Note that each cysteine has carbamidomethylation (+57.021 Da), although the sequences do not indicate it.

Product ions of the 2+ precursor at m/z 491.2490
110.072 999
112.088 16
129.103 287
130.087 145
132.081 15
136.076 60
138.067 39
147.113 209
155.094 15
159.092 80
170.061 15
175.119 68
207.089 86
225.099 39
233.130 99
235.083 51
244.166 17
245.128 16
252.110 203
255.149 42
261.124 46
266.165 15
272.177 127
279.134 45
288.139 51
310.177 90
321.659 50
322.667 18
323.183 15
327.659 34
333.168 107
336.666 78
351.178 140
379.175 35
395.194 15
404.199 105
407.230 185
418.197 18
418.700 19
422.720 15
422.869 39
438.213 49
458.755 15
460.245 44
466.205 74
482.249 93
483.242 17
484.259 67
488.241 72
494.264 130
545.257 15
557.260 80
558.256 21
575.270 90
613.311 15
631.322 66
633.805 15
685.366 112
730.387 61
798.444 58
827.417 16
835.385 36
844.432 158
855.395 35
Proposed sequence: HNVHSPYK (confidence 99%)
Elemental formula: C44H64N14O12 | Theoretical neutral mass: 980.4828 Da | Precursor mass error: +0.6 ppm | Matched intensity: 77% | Cleavages seen: 7 of 7 | Protein's organism: Homo sapiens | Precursor neutral mass: 980.483 Da
Labelled peaks:
110.072 → H immonium
129.103 → y1-H2O
130.087 → y1-NH3
136.076 → Y immonium
147.113 → y1
207.089 → internal-HS-H2O
225.099 → internal-HS
233.130 → internal-PY-CO
235.083 → b2-NH3
252.110 → b2
261.124 → internal-PY
279.134 → b5-H2O²⁺
288.139 → b5²⁺
310.177 → y2
323.183 → a3
327.659 → b6-H2O²⁺
333.168 → b3-H2O
336.666 → b6²⁺
351.178 → b3
407.230 → y3
418.197 → b7²⁺
418.700 → b7²⁺ iso1
422.720 → y7²⁺
438.213 → internal-NVHS
460.245 → a4
482.249 → prec-H2O²⁺
488.241 → b4
494.264 → y4
557.260 → b5-H2O
575.270 → b5
613.311 → y5-H2O
631.322 → y5
730.387 → y6
835.385 → b7
844.432 → y7

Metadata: Biological source: Homo sapiens. Sample conditions: material: cells; extract: HLA class I bound peptides (immunoprecipitation); fraction: SCX fraction 3. Fragment ions were generated by HCD.